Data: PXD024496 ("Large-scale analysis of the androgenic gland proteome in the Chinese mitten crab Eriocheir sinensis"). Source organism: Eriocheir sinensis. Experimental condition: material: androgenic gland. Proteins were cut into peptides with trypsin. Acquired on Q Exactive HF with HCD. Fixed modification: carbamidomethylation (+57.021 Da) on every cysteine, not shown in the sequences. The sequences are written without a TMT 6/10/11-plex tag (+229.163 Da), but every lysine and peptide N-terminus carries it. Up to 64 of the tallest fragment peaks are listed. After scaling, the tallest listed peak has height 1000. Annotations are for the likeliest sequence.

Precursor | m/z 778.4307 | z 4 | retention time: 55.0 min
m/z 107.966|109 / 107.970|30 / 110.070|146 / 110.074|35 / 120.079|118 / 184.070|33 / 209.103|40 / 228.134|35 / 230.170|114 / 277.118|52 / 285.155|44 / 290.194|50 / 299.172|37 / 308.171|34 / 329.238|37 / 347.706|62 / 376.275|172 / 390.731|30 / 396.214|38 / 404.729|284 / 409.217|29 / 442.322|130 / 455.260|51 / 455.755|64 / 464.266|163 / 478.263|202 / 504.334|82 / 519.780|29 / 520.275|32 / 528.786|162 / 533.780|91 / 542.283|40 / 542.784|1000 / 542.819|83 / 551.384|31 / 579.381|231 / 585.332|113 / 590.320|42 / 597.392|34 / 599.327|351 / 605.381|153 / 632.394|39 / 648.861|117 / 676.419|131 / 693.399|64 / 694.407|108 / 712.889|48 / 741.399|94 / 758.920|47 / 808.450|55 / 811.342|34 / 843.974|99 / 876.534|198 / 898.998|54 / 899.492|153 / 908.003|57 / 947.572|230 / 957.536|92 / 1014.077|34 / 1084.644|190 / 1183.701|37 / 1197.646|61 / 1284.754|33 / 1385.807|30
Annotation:
110.070 H immonium
120.079 F immonium
209.103 internal HA
228.134 internal VQ
230.170 cleaved tag
277.118 internal FE
285.155 internal VQG
290.194 b_3(2+)
299.172 internal QGL
308.171 internal VHA
329.238 b_1
347.706 b_4(2+)
376.275 y_1
396.214 b_5-17(2+)
404.729 b_5(2+)
409.217 internal TVHA
442.322 b_2
478.263 b_6(2+)
504.334 y_2
533.780 b_7-18(2+)
542.784 b_7(2+)
542.819 y_8(2+)
551.384 a_3
579.381 b_3
590.320 b_8-18(2+)
599.327 b_8(2+)
605.381 y_3
648.861 b_9(2+)
676.419 y_4
693.399 y_11(2+)
694.407 b_4
712.889 b_10(2+)
741.399 b_11(2+)
758.920 y_12(2+)
808.450 b_5
843.974 y_14(2+)
876.534 y_6
898.998 y_15-18(2+)
899.492 y_15-17(2+)
908.003 y_15(2+)
947.572 y_7
957.536 y_16(2+)
1014.077 y_17(2+)
1183.701 y_9
1197.646 b_8
1284.754 y_10
Call: VLHDNFEIVQGLMTTVHAVTATQK (confidence 99%)
Precursor error: -2.0 ppm; Bonds covered: 22 of 23; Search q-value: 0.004; From protein: Glyceraldehyde-3-phosphate dehydrogenase (D7RF64); Protein positions: 160-183; Measured neutral mass: 3109.694 Da; Order not fixed by the main ion series: V19-T20